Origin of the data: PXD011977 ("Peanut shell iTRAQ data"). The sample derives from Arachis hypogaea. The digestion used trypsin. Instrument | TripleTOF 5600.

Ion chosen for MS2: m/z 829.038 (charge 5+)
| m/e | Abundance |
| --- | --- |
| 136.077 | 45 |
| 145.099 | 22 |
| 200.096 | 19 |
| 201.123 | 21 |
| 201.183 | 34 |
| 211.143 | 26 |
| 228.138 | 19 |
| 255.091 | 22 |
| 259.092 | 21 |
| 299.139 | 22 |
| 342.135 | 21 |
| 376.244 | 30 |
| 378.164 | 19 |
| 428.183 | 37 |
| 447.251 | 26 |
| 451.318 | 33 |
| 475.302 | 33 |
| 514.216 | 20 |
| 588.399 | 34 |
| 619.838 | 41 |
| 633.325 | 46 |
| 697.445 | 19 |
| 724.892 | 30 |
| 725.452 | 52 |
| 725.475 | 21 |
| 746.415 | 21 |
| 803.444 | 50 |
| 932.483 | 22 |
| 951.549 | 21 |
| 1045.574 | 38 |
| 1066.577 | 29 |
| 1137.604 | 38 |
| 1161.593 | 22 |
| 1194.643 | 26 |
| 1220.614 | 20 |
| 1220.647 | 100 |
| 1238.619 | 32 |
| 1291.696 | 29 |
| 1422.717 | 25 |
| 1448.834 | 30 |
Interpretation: [iTRAQ8plex]-AVIHPEDATPLVQLPSNEVQLYYVDLEGISVGNTR
Estimated probability: 0.90
Other contenders: none found
Modified residues: an iTRAQ 8-plex tag on the N-terminus; Elemental formula: C178[13C]7H294N47[15N]O59; Monoisotopic mass: 4140.1686 Da; Bonds covered: 14 of 34; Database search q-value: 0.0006; Stretches of unproven order: V2-I3, P5-E6, P10-L11, V12-Y22, Y23-D25, S30-R35
Assigned peaks: b9-H2O+ (1220.647) | b4+ (725.452) | y8+ (803.444) | y6+ (633.325) | immonium Y (136.077) | b9++ (619.838) | y10+ (1045.574) | b8+ (1137.604) | b3+ (588.399) | b1+ (376.244) | b11++ (724.892) | b7+ (1066.577) | int PL (211.143) | y13+ (1422.717) | y9+ (932.483) | b6+ (951.549) | int IS (201.123) | y7+ (746.415) | int PEDAT (514.216) | int YVD (378.164)